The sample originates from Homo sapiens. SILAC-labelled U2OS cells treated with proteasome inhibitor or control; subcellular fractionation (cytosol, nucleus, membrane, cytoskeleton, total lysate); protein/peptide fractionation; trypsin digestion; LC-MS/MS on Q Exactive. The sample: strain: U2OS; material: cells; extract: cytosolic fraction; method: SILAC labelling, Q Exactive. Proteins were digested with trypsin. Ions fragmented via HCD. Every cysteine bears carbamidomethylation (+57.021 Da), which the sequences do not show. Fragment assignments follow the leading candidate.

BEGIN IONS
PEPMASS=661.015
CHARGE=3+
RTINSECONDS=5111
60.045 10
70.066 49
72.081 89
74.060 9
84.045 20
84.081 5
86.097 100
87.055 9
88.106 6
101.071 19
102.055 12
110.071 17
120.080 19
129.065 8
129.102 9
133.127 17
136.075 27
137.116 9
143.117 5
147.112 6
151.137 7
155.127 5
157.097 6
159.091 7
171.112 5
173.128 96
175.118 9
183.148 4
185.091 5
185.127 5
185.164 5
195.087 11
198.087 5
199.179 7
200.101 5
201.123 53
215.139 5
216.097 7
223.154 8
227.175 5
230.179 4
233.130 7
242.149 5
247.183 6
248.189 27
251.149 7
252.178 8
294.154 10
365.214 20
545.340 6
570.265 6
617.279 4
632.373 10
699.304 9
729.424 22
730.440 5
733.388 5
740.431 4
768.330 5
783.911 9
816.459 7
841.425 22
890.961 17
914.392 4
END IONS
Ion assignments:
60.045	a(1)
70.066	imm. P
72.081	imm. V
74.060	imm. T
84.045	imm. Q-NH3
86.097	imm. L/I
101.071	imm. Q
136.075	imm. Y
157.097	int. SP-CO
173.128	a(2)
175.118	y(1)
185.091	int. SP
199.179	int. LL-CO
201.123	b(2)
227.175	int. LL
365.214	y(7)^2
545.340	y(5)
632.373	y(6)
729.424	y(7)
733.388	y(13)^2
783.911	y(14)^2
816.459	y(8)
841.425	y(15)^2
890.961	y(16)^2
Shortlist:
#1 SLVDTYRQTTSPSGSLLR (prob. 99%)
Elemental formula: C84H141N25O30; Backbone bonds with an ion: 9 of 17; From protein: Nuclear factor NF-kappa-B p100 subunit (NFKB2, Q00653); Neutral mass: 1980.023 Da